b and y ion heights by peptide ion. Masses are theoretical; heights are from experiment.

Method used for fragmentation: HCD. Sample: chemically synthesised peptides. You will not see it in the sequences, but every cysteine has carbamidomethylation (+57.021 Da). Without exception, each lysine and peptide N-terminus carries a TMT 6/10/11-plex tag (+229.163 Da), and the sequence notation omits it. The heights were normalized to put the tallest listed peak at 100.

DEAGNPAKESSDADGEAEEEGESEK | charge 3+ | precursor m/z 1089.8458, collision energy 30
productMz = 345.197 I = 12 id = b1
productMz = 376.276 I = 8 id = y1
productMz = 474.240 I = 8 id = b2
productMz = 545.277 I = 5 id = b3
productMz = 592.350 I = 12 id = y3
productMz = 621.348 I = 8 id = b8^2
productMz = 685.869 I = 7 id = b9^2
productMz = 716.341 I = 15 id = b5
productMz = 729.385 I = 7 id = b10^2
productMz = 778.414 I = 16 id = y5
productMz = 830.415 I = 68 id = b12^2
productMz = 865.934 I = 8 id = b13^2
productMz = 923.447 I = 100 id = b14^2
productMz = 1016.479 I = 19 id = b16^2
productMz = 1036.500 I = 24 id = y7
productMz = 1051.998 I = 8 id = b17^2
productMz = 1116.519 I = 14 id = b18^2
productMz = 1181.040 I = 11 id = b19^2
productMz = 1236.579 I = 7 id = y9
productMz = 1245.561 I = 12 id = b20^2
productMz = 1338.594 I = 13 id = b22^2
productMz = 1362.130 I = 7 id = y22^2
productMz = 1397.649 I = 11 id = y23^2
productMz = 1422.643 I = 40 id = y11
productMz = 1608.707 I = 8 id = y13

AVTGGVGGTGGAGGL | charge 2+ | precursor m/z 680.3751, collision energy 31
productMz = 132.102 I = 21 id = y1
productMz = 189.123 I = 20 id = y2
productMz = 246.145 I = 24 id = y3
productMz = 301.207 I = 8 id = b1
productMz = 317.182 I = 11 id = y4
productMz = 374.203 I = 8 id = y5
productMz = 400.276 I = 21 id = b2
productMz = 431.225 I = 13 id = y6
productMz = 501.323 I = 9 id = b3
productMz = 532.273 I = 5 id = y7
productMz = 558.345 I = 12 id = b4
productMz = 589.294 I = 3 id = y8
productMz = 615.366 I = 62 id = b5
productMz = 646.315 I = 7 id = y9
productMz = 714.435 I = 100 id = b6
productMz = 771.456 I = 44 id = b7
productMz = 828.478 I = 40 id = b8
productMz = 929.525 I = 28 id = b9
productMz = 986.547 I = 13 id = b10
productMz = 1043.568 I = 24 id = b11
productMz = 1114.605 I = 18 id = b12
productMz = 1171.627 I = 4 id = b13
productMz = 1228.648 I = 4 id = b14

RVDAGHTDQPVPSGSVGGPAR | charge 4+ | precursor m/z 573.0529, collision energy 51
productMz = 175.119 I = 31 id = y1
productMz = 289.166 I = 13 id = b6^3
productMz = 300.687 I = 45 id = b3^2
productMz = 322.849 I = 8 id = b7^3
productMz = 336.206 I = 8 id = b4^2
productMz = 361.191 I = 19 id = b8^3
productMz = 364.716 I = 53 id = b5^2
productMz = 386.271 I = 11 id = b1
productMz = 400.230 I = 10 id = y4
productMz = 433.246 I = 52 id = b6^2
productMz = 457.252 I = 16 id = y5
productMz = 483.770 I = 12 id = b7^2
productMz = 540.793 I = 11 id = y12^2
productMz = 541.283 I = 100 id = b8^2
productMz = 556.320 I = 8 id = y6
productMz = 600.367 I = 28 id = b3
productMz = 605.312 I = 15 id = b9^2
productMz = 700.374 I = 8 id = y8
productMz = 728.425 I = 30 id = b5
productMz = 787.406 I = 24 id = y9
productMz = 867.442 I = 11 id = b15^2
productMz = 884.458 I = 64 id = y10

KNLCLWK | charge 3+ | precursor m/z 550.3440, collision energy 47
productMz = 294.218 I = 18 id = b1^2
productMz = 351.239 I = 60 id = b2^2
productMz = 376.276 I = 100 id = y1
productMz = 407.781 I = 32 id = b3^2
productMz = 487.797 I = 64 id = b4^2
productMz = 544.339 I = 34 id = b5^2
productMz = 562.355 I = 66 id = y2
productMz = 587.428 I = 17 id = b1
productMz = 675.439 I = 21 id = y3
productMz = 701.471 I = 27 id = b2
productMz = 814.555 I = 7 id = b3
productMz = 835.470 I = 19 id = y4
productMz = 974.586 I = 10 id = b4
productMz = 1062.597 I = 4 id = y6

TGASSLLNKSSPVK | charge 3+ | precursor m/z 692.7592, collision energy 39
productMz = 286.702 I = 2 id = y3^2
productMz = 331.218 I = 36 id = b1
productMz = 376.276 I = 100 id = y1
productMz = 388.239 I = 20 id = b2
productMz = 459.276 I = 26 id = b3
productMz = 475.344 I = 11 id = y2
productMz = 546.308 I = 23 id = b4
productMz = 552.363 I = 16 id = y6^2
productMz = 572.397 I = 96 id = y3
productMz = 609.385 I = 25 id = y7^2
productMz = 633.341 I = 40 id = b5
productMz = 659.429 I = 43 id = y4
productMz = 665.927 I = 50 id = y8^2
productMz = 709.424 I = 27 id = b10^2
productMz = 722.469 I = 7 id = y9^2
productMz = 746.461 I = 65 id = y5
productMz = 752.940 I = 24 id = b11^2
productMz = 765.985 I = 8 id = y10^2
productMz = 801.467 I = 4 id = b12^2
productMz = 809.501 I = 13 id = y11^2
productMz = 845.019 I = 3 id = y12^2
productMz = 851.001 I = 15 id = b13^2
productMz = 859.509 I = 24 id = b7
productMz = 873.530 I = 20 id = y13^2
productMz = 973.552 I = 15 id = b8
productMz = 1103.719 I = 4 id = y6
productMz = 1217.762 I = 7 id = y7
productMz = 1330.846 I = 5 id = y8